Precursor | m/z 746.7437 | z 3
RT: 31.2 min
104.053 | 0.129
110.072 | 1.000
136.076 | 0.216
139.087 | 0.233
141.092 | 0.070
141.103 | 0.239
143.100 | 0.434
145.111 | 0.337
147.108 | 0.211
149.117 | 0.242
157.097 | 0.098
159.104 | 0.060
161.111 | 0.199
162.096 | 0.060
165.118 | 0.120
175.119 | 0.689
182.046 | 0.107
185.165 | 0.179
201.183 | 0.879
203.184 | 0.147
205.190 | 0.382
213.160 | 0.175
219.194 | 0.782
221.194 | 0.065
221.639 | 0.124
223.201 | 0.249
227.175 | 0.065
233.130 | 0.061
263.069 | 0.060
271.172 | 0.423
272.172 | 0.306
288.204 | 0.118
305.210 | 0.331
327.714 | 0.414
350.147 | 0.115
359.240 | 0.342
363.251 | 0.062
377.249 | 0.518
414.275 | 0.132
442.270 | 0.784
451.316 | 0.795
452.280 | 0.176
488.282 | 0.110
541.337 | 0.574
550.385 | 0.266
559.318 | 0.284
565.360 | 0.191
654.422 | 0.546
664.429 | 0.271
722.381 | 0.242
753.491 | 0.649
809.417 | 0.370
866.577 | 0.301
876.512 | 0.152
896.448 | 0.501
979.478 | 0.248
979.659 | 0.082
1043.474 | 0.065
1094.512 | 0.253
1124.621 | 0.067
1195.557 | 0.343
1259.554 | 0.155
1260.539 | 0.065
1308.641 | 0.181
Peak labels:
y1 +R	175.119
y2 +L	288.204
y3 +A	359.240
y4 +E	488.282
y5 +A	559.318
y6 +Y	722.381
y7 +S	809.417
y8 +S	896.448
y9 +M(+15.99)	1043.474
y11 +TD	1259.554
b1 +(+304.21)-H	442.270
b1^2	221.639
b2 +V	541.337
b2^2	271.172
b3 +L	654.422
b3^2	327.714
b4 +V	753.491
b4^2	377.249
b5 +I	866.577
b6 +L	979.659
y9-CH4SO	979.478
y10-CH4SO	1094.512
y11-CH4SO	1195.557
y12-CH4SO	1308.641
a1	414.275
internal VL-CO	185.165
internal VL	213.160
internal IL	227.175
internal DM(+15.99)	263.069
imm M	104.053
imm H	110.072
imm Y	136.076
cleaved tag	305.210
Best hit: (+304.21)-HVLVILTDM(+15.99)SSYAEALR (prob. 99%)
Mods: an iTRAQ 8-plex tag on the N-terminus and oxidation on M9
Theoretical neutral mass: 2237.2033 Da
Precursor error: +2.7 ppm
Share of listed intensity explained: 59%
Backbone bonds with an ion: 15 of 16
Precursor neutral mass: 2237.209 Da
Order taken from the database: T7-D8

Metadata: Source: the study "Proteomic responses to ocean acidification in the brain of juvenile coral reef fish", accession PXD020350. The material is from Acanthochromis polyacanthus. Conditions of this sample: material: whole brain; time: juvenile, 5 weeks old; extract: protein, tryptic peptides, SCX fractionated; mixed channels: control and elevated CO2 (short-term, long-term, inter-generational) for sensitive and tolerant parental phenotypes. The digesting enzyme was trypsin. Instrument of acquisition: Q Exactive HF.